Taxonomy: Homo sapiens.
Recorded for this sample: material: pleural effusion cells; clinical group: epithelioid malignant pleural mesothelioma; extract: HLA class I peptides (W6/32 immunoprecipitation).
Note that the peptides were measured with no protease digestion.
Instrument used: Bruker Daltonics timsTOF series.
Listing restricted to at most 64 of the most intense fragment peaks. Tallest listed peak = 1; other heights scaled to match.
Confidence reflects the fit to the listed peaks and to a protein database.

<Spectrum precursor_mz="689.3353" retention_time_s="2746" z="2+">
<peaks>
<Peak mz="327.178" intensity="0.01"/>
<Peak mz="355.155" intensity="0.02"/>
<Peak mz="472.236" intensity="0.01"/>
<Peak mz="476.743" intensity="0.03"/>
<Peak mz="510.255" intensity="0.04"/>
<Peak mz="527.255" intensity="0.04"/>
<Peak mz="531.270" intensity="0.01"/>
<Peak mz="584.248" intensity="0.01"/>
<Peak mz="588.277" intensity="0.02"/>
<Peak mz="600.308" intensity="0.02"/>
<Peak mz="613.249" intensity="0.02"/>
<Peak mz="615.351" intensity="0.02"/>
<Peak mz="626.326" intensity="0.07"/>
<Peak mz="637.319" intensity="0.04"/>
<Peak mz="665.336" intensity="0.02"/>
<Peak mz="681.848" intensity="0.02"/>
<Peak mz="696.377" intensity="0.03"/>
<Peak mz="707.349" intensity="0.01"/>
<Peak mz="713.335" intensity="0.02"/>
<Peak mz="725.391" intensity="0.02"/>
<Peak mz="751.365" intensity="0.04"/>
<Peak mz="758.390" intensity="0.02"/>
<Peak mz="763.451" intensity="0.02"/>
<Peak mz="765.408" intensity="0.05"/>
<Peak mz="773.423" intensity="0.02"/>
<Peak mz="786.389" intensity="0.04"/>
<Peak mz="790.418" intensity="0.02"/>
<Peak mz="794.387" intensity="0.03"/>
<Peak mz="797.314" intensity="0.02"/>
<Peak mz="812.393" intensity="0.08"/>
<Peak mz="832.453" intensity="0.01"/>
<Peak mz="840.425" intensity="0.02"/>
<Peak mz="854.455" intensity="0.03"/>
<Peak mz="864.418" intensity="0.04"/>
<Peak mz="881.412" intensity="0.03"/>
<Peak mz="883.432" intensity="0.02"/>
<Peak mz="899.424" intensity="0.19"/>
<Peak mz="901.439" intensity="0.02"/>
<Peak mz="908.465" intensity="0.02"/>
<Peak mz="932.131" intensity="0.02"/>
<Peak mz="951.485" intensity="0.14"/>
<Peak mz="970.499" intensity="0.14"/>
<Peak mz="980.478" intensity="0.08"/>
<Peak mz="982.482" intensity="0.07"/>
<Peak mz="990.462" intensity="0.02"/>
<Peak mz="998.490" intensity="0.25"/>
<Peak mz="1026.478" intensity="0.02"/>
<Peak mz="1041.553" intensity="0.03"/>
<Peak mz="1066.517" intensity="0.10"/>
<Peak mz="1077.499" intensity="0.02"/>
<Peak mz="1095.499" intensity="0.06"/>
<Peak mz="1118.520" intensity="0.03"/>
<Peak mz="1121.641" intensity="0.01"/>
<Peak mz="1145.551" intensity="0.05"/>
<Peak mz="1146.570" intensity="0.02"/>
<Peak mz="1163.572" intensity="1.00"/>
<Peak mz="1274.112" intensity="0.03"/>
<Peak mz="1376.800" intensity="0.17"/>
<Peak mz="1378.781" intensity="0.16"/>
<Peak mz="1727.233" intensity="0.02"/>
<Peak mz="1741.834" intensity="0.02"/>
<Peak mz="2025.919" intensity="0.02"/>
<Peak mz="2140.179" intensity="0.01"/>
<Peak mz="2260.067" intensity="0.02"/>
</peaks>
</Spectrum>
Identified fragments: [(637.319, "y6"), (765.408, "y7 +K"), (951.485, "y8 +W"), (1066.517, "y9 +D"), (1163.572, "y10 +P"), (613.249, "b5"), (840.425, "b7 +KV"), (1026.478, "b9 +GE"), (1145.551, "y10-H2O"), (1146.570, "y10-NH3"), (1095.499, "b10-H2O"), (998.490, "a9"), (527.255, "int. PDWK"), (626.326, "int. PDWKV")]
Top hit: DVPDWKVGESVF
Confidence: confident, 99%
Next best: none
Modifications: none; Elemental formula: C64H92N14O20; Share of listed intensity explained: 51%; Bonds covered: 7 of 11; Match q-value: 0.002; Protein match: NADH dehydrogenase [ubiquinone] 1 alpha subcomplex subunit 13 (NDUFA13, Q9P0J0); Species: Homo sapiens; Observed mass: 1376.656 Da; Residues whose order the peaks leave open: D1-V2, G8-E9, S10-F12